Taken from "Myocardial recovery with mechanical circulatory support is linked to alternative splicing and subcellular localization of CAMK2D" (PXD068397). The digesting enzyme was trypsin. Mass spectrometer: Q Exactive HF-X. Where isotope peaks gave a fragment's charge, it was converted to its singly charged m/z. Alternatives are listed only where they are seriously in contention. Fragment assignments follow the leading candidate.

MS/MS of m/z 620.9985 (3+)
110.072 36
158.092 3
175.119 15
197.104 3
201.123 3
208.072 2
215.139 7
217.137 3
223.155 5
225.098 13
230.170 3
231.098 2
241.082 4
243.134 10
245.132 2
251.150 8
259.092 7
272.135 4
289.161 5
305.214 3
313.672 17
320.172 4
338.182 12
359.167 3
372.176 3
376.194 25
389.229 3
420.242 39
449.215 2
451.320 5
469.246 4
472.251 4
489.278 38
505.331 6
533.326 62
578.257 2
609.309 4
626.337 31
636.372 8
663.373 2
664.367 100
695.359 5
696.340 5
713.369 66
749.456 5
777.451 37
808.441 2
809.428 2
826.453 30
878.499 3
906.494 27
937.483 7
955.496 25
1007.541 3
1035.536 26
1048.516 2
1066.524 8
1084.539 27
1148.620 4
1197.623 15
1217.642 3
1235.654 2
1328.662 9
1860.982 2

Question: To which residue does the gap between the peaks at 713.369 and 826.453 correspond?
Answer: The residue matching the gap of 113.084 is leucine or isoleucine (L/I), residue mass 113.084.

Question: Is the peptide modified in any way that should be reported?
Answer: Yep: a TMTpro tag on the N-terminus.

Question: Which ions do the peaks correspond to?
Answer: y1 +R (175.119) | y2 +N (289.161) | y3 +S (376.194) | y4 +L (489.278) | y5 +H (626.337) | y5^2 (313.672) | y6 +S (713.369) | y7 +L (826.453) | y8 +E (955.496) | y9 +E (1084.539) | y10 +L (1197.623) | y11 +M (1328.662) | b1 +(+304.21)-D (420.242) | b2 +I (533.326) | b3 +M (664.367) | b4 +L (777.451) | b5 +E (906.494) | b6 +E (1035.536) | b7 +L (1148.620) | b8 +S (1235.654) | y1-NH3 (158.092) | y2-NH3 (272.135) | y3-NH3 (359.167) | y4-NH3 (472.251) | y5-NH3 (609.309) | y6-H2O (695.359) | y6-NH3 (696.340) | y7-H2O (808.441) | y7-NH3 (809.428) | y8-H2O (937.483) | y8-H2O^2 (469.246) | y9-H2O (1066.524) | b8-H2O (1217.642) | a2 (505.331) | a3 (636.372) | a4 (749.456) | a5 (878.499) | a6 (1007.541) | precursor (1860.982) | int. SH-CO (197.104) | int. LS (201.123) | int. LE-CO (215.139) | int. IM-CO (217.137) | int. HL-CO (223.155) | int. SH (225.098) | int. EE-CO (231.098) | int. EE-H2O (241.082) | int. LE (243.134) | int. IM (245.132) | int. HL (251.150) | int. EE (259.092) | int. LSH-H2O (320.172) | int. LSH (338.182) | int. LEE (372.176) | imm H (110.072) | tag ion (305.214)

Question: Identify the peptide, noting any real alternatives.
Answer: (+304.21)-DIMLEELSHLSNR (prob. 99%)

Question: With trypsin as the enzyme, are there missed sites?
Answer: No missed sites.

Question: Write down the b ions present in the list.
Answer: b1, b2, b3, b4, b5, b6, b7 and b8.

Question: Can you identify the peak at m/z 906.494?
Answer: m/z 906.494 is labelled b5, which refers to the first 5 residues (DIMLE), charge 1+.

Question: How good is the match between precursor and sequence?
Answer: m/z calculated: 620.9985. Resulting error: 0.0 ppm.